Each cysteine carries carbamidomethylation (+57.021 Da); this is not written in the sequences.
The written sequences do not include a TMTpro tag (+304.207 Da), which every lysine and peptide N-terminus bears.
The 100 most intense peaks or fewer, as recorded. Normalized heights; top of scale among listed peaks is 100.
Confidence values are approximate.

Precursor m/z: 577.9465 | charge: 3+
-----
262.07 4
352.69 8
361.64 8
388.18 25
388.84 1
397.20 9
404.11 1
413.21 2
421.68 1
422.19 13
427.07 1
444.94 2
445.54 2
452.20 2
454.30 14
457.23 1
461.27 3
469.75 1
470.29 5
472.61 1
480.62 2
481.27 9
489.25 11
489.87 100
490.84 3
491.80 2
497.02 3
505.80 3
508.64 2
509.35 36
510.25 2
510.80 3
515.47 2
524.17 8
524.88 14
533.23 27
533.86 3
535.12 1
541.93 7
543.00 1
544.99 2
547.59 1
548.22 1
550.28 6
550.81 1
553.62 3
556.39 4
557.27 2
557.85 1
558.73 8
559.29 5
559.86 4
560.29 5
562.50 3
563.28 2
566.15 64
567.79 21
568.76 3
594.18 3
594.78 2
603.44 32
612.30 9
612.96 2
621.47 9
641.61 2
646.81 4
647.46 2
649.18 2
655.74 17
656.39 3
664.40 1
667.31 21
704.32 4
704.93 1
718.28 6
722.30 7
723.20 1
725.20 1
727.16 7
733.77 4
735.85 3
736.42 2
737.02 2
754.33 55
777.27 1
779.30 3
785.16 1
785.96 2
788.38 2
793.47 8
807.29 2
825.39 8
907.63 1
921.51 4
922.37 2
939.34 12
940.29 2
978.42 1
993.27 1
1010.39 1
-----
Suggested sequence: SSAATANASSASCSR [0.99]
Calculated mass: 1730.8178 Da; Share of listed intensity explained: 57%; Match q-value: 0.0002; Protein match: Cytoskeleton-associated protein 4 (Ckap4, Q8BMK4); Neutral mass: 1730.818 Da; Stretches of unproven order: S1-A3, S10-A11, S14-R15
Assignments: 262.07 (y2 +SR), 422.19 (y3 +C), 509.35 (y4 +S), 667.31 (y6 +SA), 754.33 (y7 +S), 825.39 (y8 +A), 939.34 (y9 +N), 470.29 (y9²⁺), 505.80 (y10²⁺ +A), 556.39 (y11²⁺ +T), 550.28 (b3 +SSA), 621.47 (b4 +A), 793.47 (b6 +TA), 397.20 (b6²⁺), 454.30 (b7²⁺ +N), 489.87 (b8²⁺ +A), 533.23 (b9²⁺ +S), 612.30 (b11²⁺ +SA), 655.74 (b12²⁺ +S), 735.85 (b13²⁺ +C), 567.79 (b10-H2O²⁺), 603.44 (b11-H2O²⁺ or b4-H2O), 510.25 (y4 13C), 940.29 (y9 13C)

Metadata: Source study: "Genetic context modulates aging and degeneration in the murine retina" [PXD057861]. This one is from Mus musculus. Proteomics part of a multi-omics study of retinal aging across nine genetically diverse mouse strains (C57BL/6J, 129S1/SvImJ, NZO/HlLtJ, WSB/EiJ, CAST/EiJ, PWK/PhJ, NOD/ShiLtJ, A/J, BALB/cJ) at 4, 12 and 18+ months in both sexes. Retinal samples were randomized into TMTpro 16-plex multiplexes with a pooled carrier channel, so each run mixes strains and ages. The sample: material: retina; mixed conditions: nine mouse strains at 4, 12 and 18 months, both sexes, plus pooled carrier channel. The digesting enzyme was trypsin. Fragmentation was carried out by CID, with Orbitrap Eclipse as the instrument. Low-resolution MS/MS; allow 0.5 m/z on fragment masses.